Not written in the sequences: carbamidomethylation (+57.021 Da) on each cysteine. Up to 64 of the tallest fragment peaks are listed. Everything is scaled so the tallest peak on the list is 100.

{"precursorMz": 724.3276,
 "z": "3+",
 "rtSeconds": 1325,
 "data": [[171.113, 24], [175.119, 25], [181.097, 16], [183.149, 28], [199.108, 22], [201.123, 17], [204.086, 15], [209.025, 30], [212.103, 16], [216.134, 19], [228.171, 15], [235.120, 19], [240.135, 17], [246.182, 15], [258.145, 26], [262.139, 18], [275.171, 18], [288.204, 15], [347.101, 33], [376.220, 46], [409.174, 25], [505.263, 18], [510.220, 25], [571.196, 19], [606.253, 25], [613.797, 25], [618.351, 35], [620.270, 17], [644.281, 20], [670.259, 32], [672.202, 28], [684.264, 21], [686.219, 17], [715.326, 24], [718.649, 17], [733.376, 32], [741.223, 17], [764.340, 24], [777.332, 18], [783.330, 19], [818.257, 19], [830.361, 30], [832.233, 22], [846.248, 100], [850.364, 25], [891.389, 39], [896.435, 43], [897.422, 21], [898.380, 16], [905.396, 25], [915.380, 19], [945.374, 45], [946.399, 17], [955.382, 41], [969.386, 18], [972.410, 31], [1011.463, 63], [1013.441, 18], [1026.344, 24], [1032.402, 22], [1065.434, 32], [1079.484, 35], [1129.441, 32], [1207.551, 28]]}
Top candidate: KVDEGDADDSKDYDLETQK
Confidence: confident, 99%
Not ruled out: none close
Modified residues: none; Calculated mass: 2169.9550 Da; Mass error: +2.8 ppm; Explained intensity: 36%; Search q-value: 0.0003; Taxon: Trichuris suis; Order not shown by the fragments: K1-V2, D3-E4, G5-D6, Q18-K19
Explained peaks: 228.171 b2; 258.145 y2-NH3; 275.171 y2; 376.220 y3; 505.263 y4; 613.797 y10 2+; 618.351 y5; 644.281 b6; 715.326 b7; 718.649 prec-NH3 3+; 733.376 y6; 764.340 y13 2+; 830.361 b8; 850.364 y15 2+; 896.435 y7; 898.380 b16 2+; 945.374 b9; 972.410 y17 2+; 1011.463 y8; 1013.441 y18-NH3 2+; 1032.402 b10

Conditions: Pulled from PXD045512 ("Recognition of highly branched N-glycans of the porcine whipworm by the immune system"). Source organism: Trichuris suis. SDS-PAGE band excised, reduced, alkylated, in-gel trypsin digestion; nano-LC on Acclaim PepMap C18 (25 cm) with acetonitrile/formic acid gradient; Q Exactive HF Orbitrap, positive mode, top-10 HCD data-dependent acquisition. Protease for the digest: trypsin.